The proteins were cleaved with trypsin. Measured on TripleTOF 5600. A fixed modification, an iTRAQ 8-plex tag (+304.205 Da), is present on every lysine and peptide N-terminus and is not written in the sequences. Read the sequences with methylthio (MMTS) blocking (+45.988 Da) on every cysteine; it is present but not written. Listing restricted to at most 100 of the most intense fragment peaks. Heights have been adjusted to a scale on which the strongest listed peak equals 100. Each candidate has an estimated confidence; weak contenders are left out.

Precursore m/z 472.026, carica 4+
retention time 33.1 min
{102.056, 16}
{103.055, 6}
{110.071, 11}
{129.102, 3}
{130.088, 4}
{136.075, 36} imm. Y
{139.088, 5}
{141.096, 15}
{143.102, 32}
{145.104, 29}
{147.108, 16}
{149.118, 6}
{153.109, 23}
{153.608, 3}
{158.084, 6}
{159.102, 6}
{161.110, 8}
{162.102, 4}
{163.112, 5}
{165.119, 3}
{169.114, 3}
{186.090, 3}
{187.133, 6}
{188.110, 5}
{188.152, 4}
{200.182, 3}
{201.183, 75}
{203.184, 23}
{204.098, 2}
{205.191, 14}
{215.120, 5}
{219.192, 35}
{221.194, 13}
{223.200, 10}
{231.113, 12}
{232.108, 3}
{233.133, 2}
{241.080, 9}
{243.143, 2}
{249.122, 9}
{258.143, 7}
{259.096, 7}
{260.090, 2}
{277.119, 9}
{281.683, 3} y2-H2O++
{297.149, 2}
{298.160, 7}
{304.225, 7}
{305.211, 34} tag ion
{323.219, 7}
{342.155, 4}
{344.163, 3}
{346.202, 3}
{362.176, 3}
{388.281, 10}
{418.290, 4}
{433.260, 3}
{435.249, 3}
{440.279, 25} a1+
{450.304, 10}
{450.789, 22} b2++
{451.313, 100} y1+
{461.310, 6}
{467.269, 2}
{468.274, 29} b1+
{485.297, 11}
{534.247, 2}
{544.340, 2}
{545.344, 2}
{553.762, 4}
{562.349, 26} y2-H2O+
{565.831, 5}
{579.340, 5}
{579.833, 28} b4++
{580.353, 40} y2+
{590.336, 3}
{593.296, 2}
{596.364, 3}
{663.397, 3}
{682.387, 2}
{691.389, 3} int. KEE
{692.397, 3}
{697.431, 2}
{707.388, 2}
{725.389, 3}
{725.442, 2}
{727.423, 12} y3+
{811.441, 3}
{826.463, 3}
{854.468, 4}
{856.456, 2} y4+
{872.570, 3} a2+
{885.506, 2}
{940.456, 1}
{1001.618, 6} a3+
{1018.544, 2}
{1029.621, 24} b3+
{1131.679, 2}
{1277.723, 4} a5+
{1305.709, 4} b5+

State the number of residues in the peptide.
7 residues.

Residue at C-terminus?
Lysine, i.e. K.

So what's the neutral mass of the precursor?
1884.075 Da, calculated as (m/z − 1.00728) × 4.

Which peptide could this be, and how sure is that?
YKEEFEK
Reliability: near certain, 99%